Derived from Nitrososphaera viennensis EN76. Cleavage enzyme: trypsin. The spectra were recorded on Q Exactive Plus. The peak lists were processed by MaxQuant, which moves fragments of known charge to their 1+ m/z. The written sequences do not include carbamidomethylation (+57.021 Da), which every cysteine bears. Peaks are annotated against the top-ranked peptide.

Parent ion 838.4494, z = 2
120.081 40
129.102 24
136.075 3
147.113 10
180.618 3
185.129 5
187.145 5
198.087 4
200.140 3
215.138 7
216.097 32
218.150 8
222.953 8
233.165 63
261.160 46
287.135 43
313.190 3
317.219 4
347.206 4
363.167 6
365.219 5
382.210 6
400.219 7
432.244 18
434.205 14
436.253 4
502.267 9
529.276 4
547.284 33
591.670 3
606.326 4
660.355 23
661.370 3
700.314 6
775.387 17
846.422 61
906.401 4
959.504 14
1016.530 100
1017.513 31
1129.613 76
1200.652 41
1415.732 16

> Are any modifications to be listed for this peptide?
None to report.

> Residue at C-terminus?
Lysine (K)

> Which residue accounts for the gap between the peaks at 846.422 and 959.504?
With a residue mass of 113.084, leucine or isoleucine (L/I) matches the gap of 113.082.

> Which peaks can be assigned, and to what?
147.113 y1, 218.150 y2, 317.219 y3, 432.244 y4, 660.355 y6, 775.387 y7, 846.422 y8, 959.504 y9, 1200.652 y12, 1415.732 y14, 261.160 b2, 547.284 b5, 1016.530 b10, 1129.613 b11, 129.102 y1-H2O, 200.140 y2-H2O, 529.276 b5-H2O, 233.165 a2, 185.129 internal AL, 198.087 internal SQ-H2O, 216.097 internal SQ, 287.135 internal SQA, 363.167 internal FSQ, 400.219 internal SQAL, 434.205 internal FSQA, 120.081 F immonium

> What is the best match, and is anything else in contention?
IFSQALGIADLDDVAK (0.99)

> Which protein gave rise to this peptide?
Thiamine-monophosphate kinase (thiL, A0A060HQF6), residues 14 to 29.